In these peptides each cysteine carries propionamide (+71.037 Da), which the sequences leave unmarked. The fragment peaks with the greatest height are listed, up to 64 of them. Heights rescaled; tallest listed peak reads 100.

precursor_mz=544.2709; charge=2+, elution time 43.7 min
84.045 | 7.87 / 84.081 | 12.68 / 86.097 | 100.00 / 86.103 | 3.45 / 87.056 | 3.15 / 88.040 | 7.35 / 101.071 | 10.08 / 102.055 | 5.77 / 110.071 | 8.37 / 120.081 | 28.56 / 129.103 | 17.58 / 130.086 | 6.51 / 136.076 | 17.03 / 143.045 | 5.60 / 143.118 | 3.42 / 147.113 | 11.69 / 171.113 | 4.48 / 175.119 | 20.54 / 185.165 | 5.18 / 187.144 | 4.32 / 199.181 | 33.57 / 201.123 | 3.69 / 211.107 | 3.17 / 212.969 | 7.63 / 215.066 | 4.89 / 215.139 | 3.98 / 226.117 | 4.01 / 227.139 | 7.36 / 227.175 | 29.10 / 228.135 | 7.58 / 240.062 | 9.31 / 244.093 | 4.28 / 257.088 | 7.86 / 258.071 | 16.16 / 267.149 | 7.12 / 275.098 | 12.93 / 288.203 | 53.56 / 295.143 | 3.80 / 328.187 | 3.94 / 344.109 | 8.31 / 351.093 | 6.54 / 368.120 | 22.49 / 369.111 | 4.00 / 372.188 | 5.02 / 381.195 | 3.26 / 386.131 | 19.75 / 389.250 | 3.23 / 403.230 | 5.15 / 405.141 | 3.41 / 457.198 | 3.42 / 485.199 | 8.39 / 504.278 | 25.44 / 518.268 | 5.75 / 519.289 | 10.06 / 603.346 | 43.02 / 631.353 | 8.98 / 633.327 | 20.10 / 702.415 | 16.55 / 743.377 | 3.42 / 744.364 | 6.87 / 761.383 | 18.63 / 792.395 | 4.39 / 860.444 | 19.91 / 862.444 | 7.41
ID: [Formyl]-NDQVVTDLR
P(correct): 80%
Observed mass: 1086.527 Da
Assignments:
84.045 | 7.87 [immonium Q-17] / 84.081 | 12.68 [?] / 86.097 | 100.00 [immonium L/I] / 86.103 | 3.45 [?] / 87.056 | 3.15 [immonium N] / 88.040 | 7.35 [immonium D] / 101.071 | 10.08 [immonium Q] / 102.055 | 5.77 [?] / 110.071 | 8.37 [?] / 120.081 | 28.56 [?] / 129.103 | 17.58 [?] / 130.086 | 6.51 [?] / 136.076 | 17.03 [?] / 143.045 | 5.60 [b1] / 143.118 | 3.42 [?] / 147.113 | 11.69 [?] / 171.113 | 4.48 [?] / 175.119 | 20.54 [y1] / 185.165 | 5.18 [?] / 187.144 | 4.32 [?] / 199.181 | 33.57 [?] / 201.123 | 3.69 [int VT] / 211.107 | 3.17 [?] / 212.969 | 7.63 [?] / 215.066 | 4.89 [?] / 215.139 | 3.98 [?] / 226.117 | 4.01 [?] / 227.139 | 7.36 [?] / 227.175 | 29.10 [?] / 228.135 | 7.58 [int QV] / 240.062 | 9.31 [b2-18] / 244.093 | 4.28 [int DQ] / 257.088 | 7.86 [?] / 258.071 | 16.16 [b2] / 267.149 | 7.12 [?] / 275.098 | 12.93 [?] / 288.203 | 53.56 [y2] / 295.143 | 3.80 [?] / 328.187 | 3.94 [?] / 344.109 | 8.31 [?] / 351.093 | 6.54 [?] / 368.120 | 22.49 [b3-18] / 369.111 | 4.00 [?] / 372.188 | 5.02 [?] / 381.195 | 3.26 [?] / 386.131 | 19.75 [b3] / 389.250 | 3.23 [?] / 403.230 | 5.15 [y3] / 405.141 | 3.41 [?] / 457.198 | 3.42 [?] / 485.199 | 8.39 [b4] / 504.278 | 25.44 [y4] / 518.268 | 5.75 [?] / 519.289 | 10.06 [?] / 603.346 | 43.02 [y5] / 631.353 | 8.98 [?] / 633.327 | 20.10 [?] / 702.415 | 16.55 [y6] / 743.377 | 3.42 [?] / 744.364 | 6.87 [?] / 761.383 | 18.63 [?] / 792.395 | 4.39 [?] / 860.444 | 19.91 [?] / 862.444 | 7.41 [?]

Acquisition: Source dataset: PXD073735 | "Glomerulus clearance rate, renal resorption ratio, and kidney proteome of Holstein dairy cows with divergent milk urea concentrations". Source organism: Bos taurus. Sample conditions: strain: German Holstein; material: kidney cortex and medulla; medium: total mixed ration, 15% crude protein. Proteolysis: trypsin. Which instrument? Q Exactive HF.